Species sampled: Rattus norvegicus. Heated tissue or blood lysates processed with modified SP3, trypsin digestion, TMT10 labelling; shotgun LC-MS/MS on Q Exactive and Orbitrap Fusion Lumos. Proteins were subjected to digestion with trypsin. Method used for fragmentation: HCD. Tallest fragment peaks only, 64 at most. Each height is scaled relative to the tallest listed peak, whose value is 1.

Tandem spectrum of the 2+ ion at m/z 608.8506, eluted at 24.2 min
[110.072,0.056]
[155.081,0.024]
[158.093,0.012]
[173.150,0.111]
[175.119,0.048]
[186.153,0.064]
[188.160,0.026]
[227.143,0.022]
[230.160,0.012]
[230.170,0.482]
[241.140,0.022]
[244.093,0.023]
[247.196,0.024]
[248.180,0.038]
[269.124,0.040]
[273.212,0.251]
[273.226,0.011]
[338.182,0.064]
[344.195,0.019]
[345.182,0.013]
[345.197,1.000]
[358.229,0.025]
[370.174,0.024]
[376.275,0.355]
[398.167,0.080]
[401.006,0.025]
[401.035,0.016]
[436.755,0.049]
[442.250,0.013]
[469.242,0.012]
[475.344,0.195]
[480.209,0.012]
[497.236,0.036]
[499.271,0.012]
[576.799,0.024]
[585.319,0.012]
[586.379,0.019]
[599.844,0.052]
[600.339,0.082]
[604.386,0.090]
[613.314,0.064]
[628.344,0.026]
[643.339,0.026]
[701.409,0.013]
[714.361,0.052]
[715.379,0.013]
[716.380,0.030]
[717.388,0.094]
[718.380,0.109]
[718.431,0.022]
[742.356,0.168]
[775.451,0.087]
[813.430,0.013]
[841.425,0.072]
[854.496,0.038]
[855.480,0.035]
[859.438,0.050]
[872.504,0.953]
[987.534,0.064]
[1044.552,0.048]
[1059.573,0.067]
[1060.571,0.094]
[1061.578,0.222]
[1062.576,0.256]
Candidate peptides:
- [+229.1629]-DPGNEVK[+229.1629] | secure, 99%
Modifications: a TMT 6/10/11-plex tag on the N-terminus and a TMT 6/10/11-plex tag on K7
Elemental formula: C47[13C]8H91N11[15N]2O17
Theoretical neutral mass: 1215.6865 Da
Precursor error: +0.1 ppm
Matched intensity: 67%
Cleavages seen: 6 of 6
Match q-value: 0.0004
Order not shown by the fragments: none
Peak labels:
155.08: int PG
230.17: intact tag
244.09: int NE
269.12: int PGN
345.20: b1
376.28: y1
398.17: int PGNE
436.76: y6(2+)
442.25: b2
475.34: y2
497.24: int PGNEV
499.27: b3
585.32: a4
586.38: y3-H2O
599.84: precursor-H2O(2+)
600.34: precursor-NH3(2+)
604.39: y3
613.31: b4
701.41: y4-NH3
714.36: a5
718.43: y4
742.36: b5
775.45: y5
813.43: a6
841.43: b6
854.50: y6-H2O
855.48: y6-NH3
872.50: y6